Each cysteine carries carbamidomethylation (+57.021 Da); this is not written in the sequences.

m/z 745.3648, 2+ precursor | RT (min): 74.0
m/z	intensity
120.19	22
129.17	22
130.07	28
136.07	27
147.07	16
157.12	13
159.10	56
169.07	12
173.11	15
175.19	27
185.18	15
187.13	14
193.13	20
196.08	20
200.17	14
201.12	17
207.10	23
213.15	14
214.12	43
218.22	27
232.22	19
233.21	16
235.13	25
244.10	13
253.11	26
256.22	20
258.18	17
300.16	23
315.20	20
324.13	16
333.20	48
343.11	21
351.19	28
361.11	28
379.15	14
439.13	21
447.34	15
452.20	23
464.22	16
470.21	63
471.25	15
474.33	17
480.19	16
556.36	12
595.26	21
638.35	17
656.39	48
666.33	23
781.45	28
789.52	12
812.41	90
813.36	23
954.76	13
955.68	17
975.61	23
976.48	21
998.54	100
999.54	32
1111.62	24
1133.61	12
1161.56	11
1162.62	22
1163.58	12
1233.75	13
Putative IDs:
#1 GSSFLWGVWHDAK | very high
Theoretical neutral mass: 1488.7150 Da
Mass error: +0.0 ppm
Matched intensity: 54%
Protein's organism: Mycolicibacterium smegmatis
Observed mass: 1488.715 Da
Order not shown by the fragments: G1-S3, G7-V8
Annotated peaks: immonium F 120.19, y(1)-H2O 129.17, y(1) 147.07, immonium W 159.10, y(2)-H2O 200.17, y(2)-NH3 201.12, b(3)-H2O 214.12, y(2) 218.22, b(3) 232.22, y(3)-H2O 315.20, y(3) 333.20, a(4) 351.19, b(4)-H2O 361.11, b(4) 379.15, a(5) 464.22, y(4) 470.21, y(4) iso1 471.25, b(5)-H2O 474.33, y(9)++ 556.36, y(5)-H2O 638.35, y(5) 656.39, y(7) 812.41, y(7) iso1 813.36, y(8) 998.54, y(8) iso1 999.54, y(9) 1111.62

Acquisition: The biological material was derived from Mycolicibacterium smegmatis. The sample: material: whole cells; medium: Middlebrook 7H9; time: mid-exponential phase (OD600 0.8); genotype: nagA deletion mutant. Digestion: trypsin. Instrument: Orbitrap Fusion. Fragment masses are of low resolution, good to about 0.5 m/z.